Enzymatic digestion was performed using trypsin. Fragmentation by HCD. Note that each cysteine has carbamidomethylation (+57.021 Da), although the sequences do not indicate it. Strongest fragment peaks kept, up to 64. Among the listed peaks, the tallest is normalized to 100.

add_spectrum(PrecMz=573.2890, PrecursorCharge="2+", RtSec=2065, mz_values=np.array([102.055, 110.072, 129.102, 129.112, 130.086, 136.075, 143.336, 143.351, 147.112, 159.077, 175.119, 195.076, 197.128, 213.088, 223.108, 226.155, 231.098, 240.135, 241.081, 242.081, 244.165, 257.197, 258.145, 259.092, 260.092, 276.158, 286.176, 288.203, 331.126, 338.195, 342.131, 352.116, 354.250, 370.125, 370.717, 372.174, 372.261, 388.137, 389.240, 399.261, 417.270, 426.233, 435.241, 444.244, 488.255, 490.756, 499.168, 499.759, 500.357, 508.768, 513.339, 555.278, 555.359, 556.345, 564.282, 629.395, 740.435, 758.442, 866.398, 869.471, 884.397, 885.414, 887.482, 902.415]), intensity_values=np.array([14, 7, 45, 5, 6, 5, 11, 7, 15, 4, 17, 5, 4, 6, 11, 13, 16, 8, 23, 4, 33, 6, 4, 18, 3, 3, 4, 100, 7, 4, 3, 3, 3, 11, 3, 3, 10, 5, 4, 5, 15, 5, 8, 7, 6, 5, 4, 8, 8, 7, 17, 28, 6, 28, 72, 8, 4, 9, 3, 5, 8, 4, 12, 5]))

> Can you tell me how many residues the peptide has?
9 residues.

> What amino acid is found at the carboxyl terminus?
Lysine, symbol K.

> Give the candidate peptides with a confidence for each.
- EEEEEKKPK (99%)

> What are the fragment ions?
a1 102.055, y1-18 129.102, y1-17 130.086, y1 147.112, y2-18 226.155, a2 231.098, internal EK-18 240.135, b2-18 241.081, y2 244.165, internal KK 257.197, internal EK 258.145, b2 259.092, y3-18 354.250, b3-18 370.125, y6-18^2 370.717, y3 372.261, b3 388.137, y7-18^2 435.241, y7^2 444.244, b4-18 499.168, y8-18^2 499.759, y4 500.357, y8^2 508.768, parent-18^2 564.282, y5 629.395, y6-18 740.435, y6 758.442, y7-18 869.471, b7-18 884.397, y7 887.482, b7 902.415